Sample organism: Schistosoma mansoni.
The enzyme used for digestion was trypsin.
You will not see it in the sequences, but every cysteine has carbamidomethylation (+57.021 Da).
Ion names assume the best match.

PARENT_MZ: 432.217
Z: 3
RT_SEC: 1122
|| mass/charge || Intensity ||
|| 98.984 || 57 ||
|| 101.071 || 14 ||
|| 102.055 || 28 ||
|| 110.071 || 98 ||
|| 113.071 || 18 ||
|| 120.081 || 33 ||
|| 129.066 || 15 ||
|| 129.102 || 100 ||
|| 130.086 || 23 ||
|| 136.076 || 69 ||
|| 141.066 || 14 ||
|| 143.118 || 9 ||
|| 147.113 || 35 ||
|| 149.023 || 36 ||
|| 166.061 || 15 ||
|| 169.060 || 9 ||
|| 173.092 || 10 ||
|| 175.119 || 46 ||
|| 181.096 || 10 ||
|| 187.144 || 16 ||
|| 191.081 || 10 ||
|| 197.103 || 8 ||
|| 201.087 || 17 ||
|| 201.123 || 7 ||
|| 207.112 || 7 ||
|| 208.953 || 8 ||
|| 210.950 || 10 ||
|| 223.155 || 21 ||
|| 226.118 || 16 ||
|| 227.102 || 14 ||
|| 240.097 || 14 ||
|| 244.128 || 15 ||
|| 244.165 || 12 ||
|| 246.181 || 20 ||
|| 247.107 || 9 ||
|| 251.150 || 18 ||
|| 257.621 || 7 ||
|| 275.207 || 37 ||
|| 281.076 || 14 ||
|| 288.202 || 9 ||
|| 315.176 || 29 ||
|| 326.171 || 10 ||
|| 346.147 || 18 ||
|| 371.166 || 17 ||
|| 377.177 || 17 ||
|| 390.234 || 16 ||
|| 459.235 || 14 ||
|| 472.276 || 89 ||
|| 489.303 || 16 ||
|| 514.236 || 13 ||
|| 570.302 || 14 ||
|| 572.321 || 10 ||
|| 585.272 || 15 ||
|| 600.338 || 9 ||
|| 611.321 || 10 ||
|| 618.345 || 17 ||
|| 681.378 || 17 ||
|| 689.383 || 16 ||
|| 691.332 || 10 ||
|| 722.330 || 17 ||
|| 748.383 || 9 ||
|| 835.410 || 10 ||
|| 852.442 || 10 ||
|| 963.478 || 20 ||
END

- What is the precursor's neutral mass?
  A neutral mass of 1293.629 Da follows from (m/z − 1.00728) × 3.

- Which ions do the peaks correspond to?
  147.11 (y1); 275.21 (y2); 390.23 (y3); 489.30 (y4); 618.35 (y5); 689.38 (y6); 852.44 (y7); 129.10 (y1-18); 130.09 (y1-17); 472.28 (y4-17); 600.34 (y5-18); 835.41 (y7-17); 963.48 (y8-17); 169.06 (b2-17); 101.07 (immonium Q); 102.06 (immonium E); 136.08 (immonium Y)

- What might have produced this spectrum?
  NAEQYAEVDKK
Probability: 90%